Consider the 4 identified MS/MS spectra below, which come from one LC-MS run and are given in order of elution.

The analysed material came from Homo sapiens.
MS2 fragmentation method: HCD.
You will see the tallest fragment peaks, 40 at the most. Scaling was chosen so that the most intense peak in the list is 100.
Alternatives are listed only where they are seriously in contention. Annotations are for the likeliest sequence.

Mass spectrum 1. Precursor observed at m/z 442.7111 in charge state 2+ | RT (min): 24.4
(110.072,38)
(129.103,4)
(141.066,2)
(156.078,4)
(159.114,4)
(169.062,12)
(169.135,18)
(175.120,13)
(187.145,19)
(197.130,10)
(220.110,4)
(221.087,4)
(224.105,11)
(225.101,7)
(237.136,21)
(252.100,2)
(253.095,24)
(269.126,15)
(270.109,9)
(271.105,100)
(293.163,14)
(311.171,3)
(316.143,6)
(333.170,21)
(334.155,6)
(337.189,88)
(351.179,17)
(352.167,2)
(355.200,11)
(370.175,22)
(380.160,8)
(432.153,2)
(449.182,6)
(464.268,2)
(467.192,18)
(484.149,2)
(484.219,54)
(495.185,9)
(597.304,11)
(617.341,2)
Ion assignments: {"y2+": 271.105, "y3+": 370.175, "y4+": 484.219, "y5+": 597.304, "y2-H2O+": 253.095, "y3-H2O+": 352.167, "y4-NH3+": 467.192, "b2-H2O+": 169.062, "b3-H2O+": 270.109, "internal VH": 237.136, "internal NVH": 351.179, "Imm-H": 110.072}
Match: EGTINVHD
Confidence: 99%
Precursor error: +4.6 ppm
Matched intensity: 52%
Organism: Homo sapiens
Measured neutral mass: 883.408 Da

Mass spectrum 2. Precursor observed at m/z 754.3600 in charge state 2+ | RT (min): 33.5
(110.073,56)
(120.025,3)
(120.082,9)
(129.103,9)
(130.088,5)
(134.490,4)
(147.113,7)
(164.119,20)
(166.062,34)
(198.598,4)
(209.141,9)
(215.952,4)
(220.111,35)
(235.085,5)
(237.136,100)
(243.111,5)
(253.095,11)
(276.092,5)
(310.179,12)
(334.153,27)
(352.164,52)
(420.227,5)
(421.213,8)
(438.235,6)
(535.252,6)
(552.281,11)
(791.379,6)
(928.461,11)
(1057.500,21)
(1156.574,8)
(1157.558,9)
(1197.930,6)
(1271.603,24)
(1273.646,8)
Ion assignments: {"y1+": 147.113, "y2+": 310.179, "y3+": 438.235, "y4+": 552.281, "y7+": 928.461, "y8+": 1057.500, "y9+": 1156.574, "y10+": 1271.603, "b2+": 237.136, "b3+": 352.164, "y1-H2O+": 129.103, "y1-NH3+": 130.088, "y3-H2O+": 420.227, "y3-NH3+": 421.213, "y4-NH3+": 535.252, "b3-H2O+": 334.153, "b7-H2O+": 791.379, "a2+": 209.141, "internal NQ": 243.111, "internal HD": 253.095, "Imm-H": 110.073, "Imm-F": 120.082}
Match: VHDVETQFNQYK
Confidence: 90%
Precursor error: -3.2 ppm
Matched intensity: 75%
Organism: Homo sapiens
Measured neutral mass: 1506.705 Da

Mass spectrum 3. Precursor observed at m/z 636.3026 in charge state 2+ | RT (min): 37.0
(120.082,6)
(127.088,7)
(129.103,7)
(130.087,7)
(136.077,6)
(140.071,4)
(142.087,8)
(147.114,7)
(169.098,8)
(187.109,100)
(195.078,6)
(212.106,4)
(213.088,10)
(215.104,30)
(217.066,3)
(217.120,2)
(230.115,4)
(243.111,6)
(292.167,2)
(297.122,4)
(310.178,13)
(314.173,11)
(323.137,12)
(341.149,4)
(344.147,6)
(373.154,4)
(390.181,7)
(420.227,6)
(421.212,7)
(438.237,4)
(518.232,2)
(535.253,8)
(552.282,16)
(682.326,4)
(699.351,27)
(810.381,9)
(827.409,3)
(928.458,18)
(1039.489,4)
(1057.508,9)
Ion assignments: {"y1+": 147.114, "y2+": 310.178, "y3+": 438.237, "y4+": 552.282, "y5+": 699.351, "y6+": 827.409, "y7+": 928.458, "y8+": 1057.508, "b2+": 215.104, "b3+": 344.147, "y1-H2O+": 129.103, "y1-NH3+": 130.087, "y2-H2O+": 292.167, "y3-H2O+": 420.227, "y3-NH3+": 421.212, "y4-NH3+": 535.253, "y5-NH3+": 682.326, "y6-NH3+": 810.381, "y8-H2O+": 1039.489, "a2+": 187.109, "internal TQ-H2O": 212.106, "internal TQ": 230.115, "internal NQ": 243.111, "internal QFN": 390.181, "Imm-F": 120.082, "Imm-Y": 136.077}
Match: DVETQFNQYK
Confidence: 99%
Precursor error: +6.0 ppm
Matched intensity: 79%
Organism: Homo sapiens
Measured neutral mass: 1270.591 Da

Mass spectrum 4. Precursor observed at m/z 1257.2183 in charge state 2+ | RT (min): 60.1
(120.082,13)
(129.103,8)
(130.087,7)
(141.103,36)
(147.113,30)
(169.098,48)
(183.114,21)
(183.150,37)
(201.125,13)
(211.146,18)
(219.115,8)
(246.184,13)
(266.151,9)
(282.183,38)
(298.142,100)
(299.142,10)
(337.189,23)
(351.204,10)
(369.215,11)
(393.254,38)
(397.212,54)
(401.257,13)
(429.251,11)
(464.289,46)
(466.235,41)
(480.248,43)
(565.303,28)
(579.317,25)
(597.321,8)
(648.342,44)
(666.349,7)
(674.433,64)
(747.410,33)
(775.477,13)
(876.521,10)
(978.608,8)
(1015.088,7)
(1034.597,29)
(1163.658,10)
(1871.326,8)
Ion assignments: {"y1+": 147.113, "y2+": 246.184, "y3+": 393.254, "y4+": 464.289, "y6+": 674.433, "y7+": 775.477, "y8+": 876.521, "y10+": 1034.597, "y11+": 1163.658, "y1-H2O+": 129.103, "y1-NH3+": 130.087, "b2-H2O+": 169.098, "b3-H2O+": 266.151, "b4-H2O+": 337.189, "b5-H2O+": 466.235, "b6-H2O+": 565.303, "b7-H2O+": 666.349, "internal VT-H2O": 183.114, "internal PI-CO": 183.150, "internal VT": 201.125, "internal PI": 211.146, "internal AF": 219.115, "internal PIA": 282.183, "internal PAE": 298.142, "internal VPAE": 397.212, "internal PIAF": 429.251, "Imm-F": 120.082}
Match: SVPAEVTVILLDIEGTTTPIAFVK
Confidence: 90%
Precursor error: +7.2 ppm
Matched intensity: 74%
Organism: Homo sapiens
Measured neutral mass: 2512.422 Da